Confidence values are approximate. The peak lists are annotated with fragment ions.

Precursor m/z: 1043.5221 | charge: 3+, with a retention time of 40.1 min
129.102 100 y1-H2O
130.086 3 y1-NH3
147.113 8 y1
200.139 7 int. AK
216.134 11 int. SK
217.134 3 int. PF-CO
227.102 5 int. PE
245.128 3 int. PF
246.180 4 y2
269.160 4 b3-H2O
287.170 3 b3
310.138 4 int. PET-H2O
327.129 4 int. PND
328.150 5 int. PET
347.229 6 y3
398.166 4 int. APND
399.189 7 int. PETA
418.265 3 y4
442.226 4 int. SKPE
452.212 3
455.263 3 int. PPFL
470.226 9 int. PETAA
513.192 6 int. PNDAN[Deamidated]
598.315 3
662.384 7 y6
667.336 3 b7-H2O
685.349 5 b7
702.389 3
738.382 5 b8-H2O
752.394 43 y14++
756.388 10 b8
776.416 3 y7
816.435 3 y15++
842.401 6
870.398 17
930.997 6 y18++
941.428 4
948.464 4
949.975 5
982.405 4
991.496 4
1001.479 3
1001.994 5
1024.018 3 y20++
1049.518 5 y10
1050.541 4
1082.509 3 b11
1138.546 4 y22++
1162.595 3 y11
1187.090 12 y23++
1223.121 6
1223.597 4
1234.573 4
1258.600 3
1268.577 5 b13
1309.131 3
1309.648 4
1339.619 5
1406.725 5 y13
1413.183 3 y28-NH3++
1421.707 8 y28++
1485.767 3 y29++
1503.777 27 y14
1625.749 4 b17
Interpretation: ASKPETAAPNDAN[Deamidated]GTAKPPFLSGENPFATVK, confident, 99%
PTMs: deamidation on N13
Molecular formula: C138H214N36O47
Theoretical neutral mass: 3127.5462 Da
Error: -0.6 ppm
Protein match: BAR/IMD domain-containing adapter protein 2-like 1 (BAIAP2L1, Q9UHR4)
Species: Homo sapiens
Neutral mass: 3127.544 Da

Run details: The sample was taken from Homo sapiens. Sample conditions: run type: fraction series; strain: HCCLM3; material: cells; health: hepatocellular carcinoma; method: Q Exactive, data-dependent LC-MS/MS. Ion dissociation was performed by HCD.